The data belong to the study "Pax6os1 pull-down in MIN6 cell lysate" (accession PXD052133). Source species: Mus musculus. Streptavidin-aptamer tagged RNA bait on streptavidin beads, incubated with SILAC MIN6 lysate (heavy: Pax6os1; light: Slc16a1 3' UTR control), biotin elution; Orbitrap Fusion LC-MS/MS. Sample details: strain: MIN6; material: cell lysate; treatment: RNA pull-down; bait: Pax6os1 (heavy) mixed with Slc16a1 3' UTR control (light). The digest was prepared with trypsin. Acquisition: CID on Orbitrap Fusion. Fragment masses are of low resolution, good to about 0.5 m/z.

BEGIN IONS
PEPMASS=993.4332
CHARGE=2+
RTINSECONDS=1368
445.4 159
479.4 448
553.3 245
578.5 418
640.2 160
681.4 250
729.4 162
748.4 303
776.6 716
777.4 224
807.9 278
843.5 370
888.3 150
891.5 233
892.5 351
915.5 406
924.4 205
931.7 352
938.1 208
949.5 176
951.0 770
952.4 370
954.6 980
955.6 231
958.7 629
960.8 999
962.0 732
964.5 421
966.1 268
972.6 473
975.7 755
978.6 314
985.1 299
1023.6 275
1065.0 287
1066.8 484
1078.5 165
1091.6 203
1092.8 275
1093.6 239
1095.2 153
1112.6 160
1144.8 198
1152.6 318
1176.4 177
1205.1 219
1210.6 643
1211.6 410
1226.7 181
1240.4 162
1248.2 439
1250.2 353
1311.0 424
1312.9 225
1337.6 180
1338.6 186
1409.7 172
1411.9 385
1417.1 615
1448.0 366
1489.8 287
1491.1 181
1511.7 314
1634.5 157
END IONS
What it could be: {"TAEDSATAM(ox)NSDPTVGSSTK": "90%"}
PTMs: oxidation on M9 | Formula: C77H128N22O37S | Error: -0.7 ppm | Matched intensity: 22% | Backbone bonds with an ion: 7 of 19 | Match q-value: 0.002 | Species: Mus musculus | Measured neutral mass: 1984.852 Da
Peak assignments:
* 479.4 = y5
* 578.5 = y6
* 776.6 = y8
* 891.5 = y9
* 978.6 = y10
* 1092.8 = y11
* 1411.9 = y14
* 1210.6 = b12
* 729.4 = b8-H2O
* 1078.5 = b11-NH3
* 1489.8 = b15-H2O
* 777.4 = y8 isotope
* 1093.6 = y11 isotope
* 1211.6 = b12 isotope